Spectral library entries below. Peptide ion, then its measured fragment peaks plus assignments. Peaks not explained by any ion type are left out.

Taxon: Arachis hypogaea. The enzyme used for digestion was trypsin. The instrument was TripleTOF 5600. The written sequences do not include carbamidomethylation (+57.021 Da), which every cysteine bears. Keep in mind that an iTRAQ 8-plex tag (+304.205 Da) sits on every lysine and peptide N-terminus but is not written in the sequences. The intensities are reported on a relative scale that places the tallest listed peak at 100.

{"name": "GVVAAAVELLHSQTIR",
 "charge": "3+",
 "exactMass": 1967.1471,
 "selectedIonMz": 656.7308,
 "m_z": [362.239, 433.305, 461.302, 560.375, 604.342, 631.400, 702.454, 741.406, 773.495, 854.489, 967.593, 1001.612, 1096.651, 1195.698],
 "y": [35, 41, 100, 66, 57, 33, 55, 37, 57, 25, 31, 46, 57, 25],
 "assignment": ["b1", "a2", "b2", "b3", "y5", "b4", "b5", "y6", "b6", "y7", "y8", "b8", "b9-18", "y10"]}
How sure: 0.99

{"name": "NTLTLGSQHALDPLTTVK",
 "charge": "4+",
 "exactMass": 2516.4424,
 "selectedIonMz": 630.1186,
 "m_z": [305.210, 419.263, 451.313, 520.298, 550.394, 633.380, 651.431, 734.433, 752.479, 1119.632, 1327.721, 1555.817],
 "y": [14, 10, 100, 14, 12, 7, 14, 11, 10, 14, 11, 36],
 "assignment": ["tag ion", "b1", "y1", "b2", "y2", "b3", "y3", "b4", "y4", "b8", "b10", "b12"]}
How sure: 0.99